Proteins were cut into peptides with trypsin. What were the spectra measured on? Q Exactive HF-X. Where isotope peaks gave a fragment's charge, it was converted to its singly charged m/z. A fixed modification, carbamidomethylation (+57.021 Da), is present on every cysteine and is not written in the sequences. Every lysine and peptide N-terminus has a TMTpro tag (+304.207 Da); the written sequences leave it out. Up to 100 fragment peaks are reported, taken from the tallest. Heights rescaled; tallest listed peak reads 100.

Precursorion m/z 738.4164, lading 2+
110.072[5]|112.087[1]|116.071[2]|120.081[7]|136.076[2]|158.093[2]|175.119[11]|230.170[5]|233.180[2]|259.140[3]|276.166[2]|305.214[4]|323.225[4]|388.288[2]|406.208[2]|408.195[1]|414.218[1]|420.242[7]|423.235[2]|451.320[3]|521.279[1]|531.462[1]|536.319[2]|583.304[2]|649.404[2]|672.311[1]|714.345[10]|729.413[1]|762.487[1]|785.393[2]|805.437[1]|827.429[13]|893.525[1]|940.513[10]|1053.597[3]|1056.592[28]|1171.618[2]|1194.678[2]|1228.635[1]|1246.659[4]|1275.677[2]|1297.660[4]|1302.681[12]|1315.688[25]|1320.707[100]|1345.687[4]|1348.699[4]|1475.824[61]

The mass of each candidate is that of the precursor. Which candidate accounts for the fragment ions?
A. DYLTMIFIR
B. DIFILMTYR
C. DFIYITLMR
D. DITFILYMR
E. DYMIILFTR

E, i.e. DYMIILFTR. In terms of matched b and y ions, the counts are 5 for A, 3 for B, 3 for C, 3 for D and 14 for E.

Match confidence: 99%
Interpreted peaks:
* 1475.824 = p
* 1056.592 = y8
* 827.429 = b4
* 175.119 = y1
* 714.345 = b3
* 940.513 = b5
* 120.081 = immonium F
* 420.242 = b1
* 305.214 = whole tag
* 1053.597 = b6
* 259.140 = y2-NH3
* 583.304 = b2
* 536.319 = y4
* 136.076 = immonium Y
* 276.166 = y2
* 158.093 = y1-NH3
* 649.404 = y5
* 406.208 = y3-NH3
* 423.235 = y3
* 893.525 = y7
* 408.195 = internal YMI
* 762.487 = y6
* 112.087 = immonium R-NH3
* 729.413 = p-H2O^2
* 521.279 = internal YMII